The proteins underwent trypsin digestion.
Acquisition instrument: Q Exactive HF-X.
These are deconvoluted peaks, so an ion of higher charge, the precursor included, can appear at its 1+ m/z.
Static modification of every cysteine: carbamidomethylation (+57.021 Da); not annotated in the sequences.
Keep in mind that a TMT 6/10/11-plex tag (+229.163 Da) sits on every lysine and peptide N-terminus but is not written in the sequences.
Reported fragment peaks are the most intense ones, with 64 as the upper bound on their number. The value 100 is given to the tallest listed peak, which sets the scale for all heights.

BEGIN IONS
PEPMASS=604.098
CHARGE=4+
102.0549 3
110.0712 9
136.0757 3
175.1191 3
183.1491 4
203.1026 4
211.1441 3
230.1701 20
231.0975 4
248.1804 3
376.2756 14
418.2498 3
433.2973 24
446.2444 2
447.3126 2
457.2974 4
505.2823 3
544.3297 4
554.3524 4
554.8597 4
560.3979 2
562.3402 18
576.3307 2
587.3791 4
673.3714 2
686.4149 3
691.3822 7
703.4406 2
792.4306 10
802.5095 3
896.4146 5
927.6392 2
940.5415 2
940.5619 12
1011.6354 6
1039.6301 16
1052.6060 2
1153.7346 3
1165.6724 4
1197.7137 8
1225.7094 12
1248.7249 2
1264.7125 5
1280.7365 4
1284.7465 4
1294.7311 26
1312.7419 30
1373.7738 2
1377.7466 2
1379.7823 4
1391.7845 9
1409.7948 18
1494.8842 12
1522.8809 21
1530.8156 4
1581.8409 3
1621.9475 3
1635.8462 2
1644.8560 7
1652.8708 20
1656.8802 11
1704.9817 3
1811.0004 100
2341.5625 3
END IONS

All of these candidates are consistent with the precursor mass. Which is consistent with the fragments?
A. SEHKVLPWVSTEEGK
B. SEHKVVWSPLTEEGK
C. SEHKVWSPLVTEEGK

Candidate C.

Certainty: almost certain
Peak assignments:
102.0549  imm. E
110.0712  imm. H
183.1491  int. PL-CO
203.1026  int. TE-CO
211.1441  int. PL
230.1701  intact tag
231.0975  int. TE
376.2756  y1
418.2498  a2
433.2973  y2
446.2444  b2
544.3297  y3-H2O
562.3402  y3
673.3714  y4-H2O
691.3822  y4
792.4306  y5
940.5619  b4
1011.6354  a5
1039.6301  b5
1197.7137  a6
1225.7094  b6
1284.7465  a7
1294.7311  b7-H2O
1312.7419  b7
1391.7845  b8-H2O
1409.7948  b8
1494.8842  a9
1522.8809  b9
1621.9475  b10
1704.9817  b11-H2O